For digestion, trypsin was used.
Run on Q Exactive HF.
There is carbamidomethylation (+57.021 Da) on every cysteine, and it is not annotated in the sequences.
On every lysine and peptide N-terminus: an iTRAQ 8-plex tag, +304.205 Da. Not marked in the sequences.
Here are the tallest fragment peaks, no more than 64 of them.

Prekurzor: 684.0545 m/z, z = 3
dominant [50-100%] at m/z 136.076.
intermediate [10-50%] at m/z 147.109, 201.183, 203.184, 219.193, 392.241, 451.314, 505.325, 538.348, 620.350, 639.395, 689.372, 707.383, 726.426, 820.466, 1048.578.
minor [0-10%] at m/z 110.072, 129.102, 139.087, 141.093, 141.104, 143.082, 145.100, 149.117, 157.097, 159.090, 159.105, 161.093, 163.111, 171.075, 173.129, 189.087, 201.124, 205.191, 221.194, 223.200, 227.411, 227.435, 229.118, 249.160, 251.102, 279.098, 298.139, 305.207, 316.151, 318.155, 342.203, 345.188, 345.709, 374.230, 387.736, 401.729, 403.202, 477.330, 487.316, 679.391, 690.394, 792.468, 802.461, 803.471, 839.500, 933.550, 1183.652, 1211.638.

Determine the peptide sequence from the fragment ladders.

The neutral mass of the precursor (m/z 684.0545, 3+) is 2049.142 Da.

y series, C-terminal residue first, counted from water plus a proton (19.018):
y1 451.314: +432.296 = K(+304.21)
y2 538.348: +87.034 = S
y3 639.395: +101.047 = T
y4 726.426: +87.031 = S
y5 839.500: +113.074 = L/I
Beyond the last y ion, up to the whole peptide (MH+): 1210.65 = a gap that this step does not resolve

b series | from N-terminus | start H+ (1.007):
b1 392.241: +391.234 = S with the terminal +304.21
b2 505.325: +113.084 = L/I
b3 620.350: +115.025 = tentatively D
b4 707.383: +87.033 = S
b5 820.466: +113.083 = L/I
b6 933.550: +113.084 = L/I
b7 1048.578: +115.028 = D
b8 1211.638: +163.060 = Y

That gives SL[115.025 Da]SLLDYLSTSK; these steps do not settle the rest. L is written for L/I.

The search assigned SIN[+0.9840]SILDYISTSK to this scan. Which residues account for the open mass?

115.025 Da is N[+0.9840], whose residues add up to 115.027.
The peptide's calculated mass is 2049.146 Da.

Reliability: high, 99%
Peaks accounted for: 451.314 y1; 538.348 y2; 639.395 y3; 726.426 y4; 839.500 y5; 392.241 b1; 505.325 b2; 620.350 b3; 707.383 b4; 820.466 b5; 933.550 b6; 1048.578 b7; 1211.638 b8; 487.316 b2-H2O; 689.372 b4-H2O; 802.461 b5-H2O; 477.330 a2; 679.391 a4; 792.468 a5; 161.093 int. ST-CO; 171.075 int. ST-H2O; 173.129 int. SI-CO; 189.087 int. ST; 201.124 int. SI; 229.118 int. IN[+0.9840]; 251.102 int. DY-CO; 279.098 int. DY; 298.139 int. IN[+0.9840]S-H2O; 316.151 int. IN[+0.9840]S; 342.203 int. ILD; 136.076 immonium Y